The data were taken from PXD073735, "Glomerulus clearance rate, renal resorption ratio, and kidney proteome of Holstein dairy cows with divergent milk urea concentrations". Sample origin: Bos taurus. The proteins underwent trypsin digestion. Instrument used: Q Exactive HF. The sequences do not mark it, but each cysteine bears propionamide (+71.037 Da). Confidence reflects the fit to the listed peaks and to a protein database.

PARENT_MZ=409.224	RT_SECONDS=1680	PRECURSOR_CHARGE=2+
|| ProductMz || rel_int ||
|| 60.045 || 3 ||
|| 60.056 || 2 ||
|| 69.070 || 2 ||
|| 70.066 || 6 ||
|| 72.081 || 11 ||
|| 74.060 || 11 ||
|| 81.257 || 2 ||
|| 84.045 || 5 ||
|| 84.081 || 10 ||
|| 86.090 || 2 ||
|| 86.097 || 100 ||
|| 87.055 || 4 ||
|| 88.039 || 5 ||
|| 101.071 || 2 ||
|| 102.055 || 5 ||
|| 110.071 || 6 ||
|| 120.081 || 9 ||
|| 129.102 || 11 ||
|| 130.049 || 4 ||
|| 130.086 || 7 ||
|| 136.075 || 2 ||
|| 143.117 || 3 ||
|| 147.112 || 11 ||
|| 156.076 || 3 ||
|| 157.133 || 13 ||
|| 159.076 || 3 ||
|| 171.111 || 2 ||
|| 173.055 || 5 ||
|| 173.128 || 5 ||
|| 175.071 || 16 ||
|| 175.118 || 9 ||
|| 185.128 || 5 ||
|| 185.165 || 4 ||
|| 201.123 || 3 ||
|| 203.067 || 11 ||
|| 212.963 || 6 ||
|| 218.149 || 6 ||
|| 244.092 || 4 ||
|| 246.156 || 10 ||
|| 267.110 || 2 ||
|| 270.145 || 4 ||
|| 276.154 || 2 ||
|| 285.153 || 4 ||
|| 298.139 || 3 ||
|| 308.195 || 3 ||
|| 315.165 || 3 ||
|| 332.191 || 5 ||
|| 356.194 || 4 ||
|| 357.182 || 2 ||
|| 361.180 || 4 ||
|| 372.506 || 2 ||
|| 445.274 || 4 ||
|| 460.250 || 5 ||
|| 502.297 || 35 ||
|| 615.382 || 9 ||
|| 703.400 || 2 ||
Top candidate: DSIGLNAK (confidence 99%)
Modifications: none; Molecular formula: C34H60N10O13; Calculated mass: 816.4341 Da; Matched intensity: 62%; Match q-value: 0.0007; Protein match: Amino acid transporter heavy chain SLC3A1 (SLC3A1, Q3SZF7); Protein positions: 9-16; Observed mass: 816.433 Da
Fragment annotation:
| m/z | ion |
|---|---|
| 86.097 | immonium L/I |
| 502.297 | y5+ |
| 175.071 | a2+ |
| 129.102 | y1-H2O+ |
| 203.067 | b2+ |
| 147.112 | y1+ |
| 84.081 | immonium K-NH3 |
| 615.382 | y6+ |
| 130.086 | y1-NH3+ |
| 218.149 | y2+ |
| 332.191 | y3+ |
| 88.039 | a1+ |
| 356.194 | int. GLNA |
| 87.055 | immonium N |
| 445.274 | y4+ |
| 285.153 | int. GLN |
| 308.195 | y6++ |
| 298.139 | b3-H2O+ |
| 201.123 | y2-NH3+ |
| 60.045 | immonium S |
| 143.117 | int. IG-CO |
| 315.165 | y3-NH3+ |
| 171.111 | int. IG |